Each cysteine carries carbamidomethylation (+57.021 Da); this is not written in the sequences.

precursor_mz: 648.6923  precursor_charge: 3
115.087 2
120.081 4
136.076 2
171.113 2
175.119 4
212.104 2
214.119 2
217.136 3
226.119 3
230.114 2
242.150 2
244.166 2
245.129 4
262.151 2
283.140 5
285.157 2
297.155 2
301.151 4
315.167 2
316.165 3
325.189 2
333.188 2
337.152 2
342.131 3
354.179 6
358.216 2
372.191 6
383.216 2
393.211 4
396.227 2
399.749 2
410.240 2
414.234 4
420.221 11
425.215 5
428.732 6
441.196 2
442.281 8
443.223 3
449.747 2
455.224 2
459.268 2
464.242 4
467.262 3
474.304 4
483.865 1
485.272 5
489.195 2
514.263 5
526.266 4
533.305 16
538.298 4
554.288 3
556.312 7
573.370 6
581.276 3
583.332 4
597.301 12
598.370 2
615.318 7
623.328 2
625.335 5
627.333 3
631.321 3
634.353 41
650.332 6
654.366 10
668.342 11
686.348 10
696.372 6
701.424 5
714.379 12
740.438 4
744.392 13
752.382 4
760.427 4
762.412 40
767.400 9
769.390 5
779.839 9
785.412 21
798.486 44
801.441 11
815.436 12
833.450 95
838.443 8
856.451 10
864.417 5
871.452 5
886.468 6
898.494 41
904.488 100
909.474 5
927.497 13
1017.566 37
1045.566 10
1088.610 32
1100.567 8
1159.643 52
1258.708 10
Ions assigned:
y1 175.119
y2 262.151
y3 333.188
y4 420.221
y5 533.305
y6 634.353
y7 762.412
y8 833.450
y9 904.488
y10 1017.566
y11 1088.610
y12 1159.643
y13 1258.708
b3 214.119
b4 301.151
b5 372.191
b6 443.223
b7 514.263
b8 615.318
b9 686.348
b10 785.412
b11 856.451
b12 927.497
y3-17 316.165
y7-18 744.392
y8-18 815.436
y9-18 886.468
b4-18 283.140
b5-18 354.179
b6-18 425.215
b8-18 597.301
b9-18 668.342
b10-18 767.400
b11-18 838.443
b12-18 909.474
a2 115.087
int AV 171.113
int QT-18 212.104
int QT 230.114
int AVA 242.150
int AAAT 315.167
int AQTL 414.234
Best match: AAASAAATAVAALAAQTLSASR (confidence 99%)
Monoisotopic mass: 1943.0436 Da
Backbone bonds with an ion: 19 of 21
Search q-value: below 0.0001
Residues the ladder does not order: none

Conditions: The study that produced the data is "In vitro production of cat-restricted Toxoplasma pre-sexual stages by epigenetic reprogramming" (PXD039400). The study's record names Homo sapiens and Toxoplasma gondii RH. The sample: strain: RH AP2XII-1 mAID / AP2XI-2 mAID; material: infected human foreskin fibroblast cells; genotype: AP2XII-1 and AP2XI-2 conditional double knockdown (auxin-inducible degron); treatment: indole-3-acetic acid (AP2 depletion); time: 48 h; medium: DMEM with 10% fetal bovine serum. The protease here was trypsin. The instrument was Q Exactive HF.